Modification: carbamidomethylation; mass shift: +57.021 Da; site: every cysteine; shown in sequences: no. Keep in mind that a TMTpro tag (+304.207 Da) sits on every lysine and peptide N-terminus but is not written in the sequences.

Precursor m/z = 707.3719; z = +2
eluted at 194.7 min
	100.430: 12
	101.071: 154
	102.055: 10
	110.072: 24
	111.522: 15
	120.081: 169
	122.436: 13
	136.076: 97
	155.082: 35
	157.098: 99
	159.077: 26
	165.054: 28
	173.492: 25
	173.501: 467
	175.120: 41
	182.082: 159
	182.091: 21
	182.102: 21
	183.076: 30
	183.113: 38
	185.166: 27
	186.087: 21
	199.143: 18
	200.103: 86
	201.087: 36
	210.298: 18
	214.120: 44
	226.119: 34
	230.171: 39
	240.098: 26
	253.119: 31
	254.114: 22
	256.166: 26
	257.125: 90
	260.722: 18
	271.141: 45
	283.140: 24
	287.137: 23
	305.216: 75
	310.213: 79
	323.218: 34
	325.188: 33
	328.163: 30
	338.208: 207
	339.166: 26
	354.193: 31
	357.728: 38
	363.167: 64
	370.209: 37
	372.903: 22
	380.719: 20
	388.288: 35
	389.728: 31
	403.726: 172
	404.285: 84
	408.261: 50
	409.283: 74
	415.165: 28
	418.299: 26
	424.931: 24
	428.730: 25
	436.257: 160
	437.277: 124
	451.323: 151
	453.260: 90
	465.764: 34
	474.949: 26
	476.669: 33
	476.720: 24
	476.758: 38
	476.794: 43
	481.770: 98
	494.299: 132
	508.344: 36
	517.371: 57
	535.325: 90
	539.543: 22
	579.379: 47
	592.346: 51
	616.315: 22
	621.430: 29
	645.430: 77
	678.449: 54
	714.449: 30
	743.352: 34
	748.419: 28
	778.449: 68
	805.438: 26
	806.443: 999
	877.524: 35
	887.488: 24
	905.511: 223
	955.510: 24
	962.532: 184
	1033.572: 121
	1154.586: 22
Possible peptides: {"MVGDVVGAQAY": "secure"}
Molecular formula: C56[13C]7H101N13[15N]2O19S
Explained intensity: 41%
Cleavages seen: 9 of 10
Neutral mass: 1412.729 Da
Assignments:
806.443 b5
905.511 b6
962.532 b7
436.257 b1
182.082 y1
101.071 Imm-Q
1033.572 b8
136.076 Imm-Y
257.125 int(GAQ)
535.325 b2
305.216 tag ion
778.449 a5
363.167 y3-H2O
592.346 b3
408.261 a1
271.141 int(AQA)
253.119 y2
328.163 int(GAQA)
256.166 int(VVG)

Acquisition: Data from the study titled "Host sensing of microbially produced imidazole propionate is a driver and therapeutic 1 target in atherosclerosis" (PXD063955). The sample was sourced from Mus musculus. The sample was digested using trypsin. Spectra were recorded on Orbitrap Fusion using HCD fragmentation.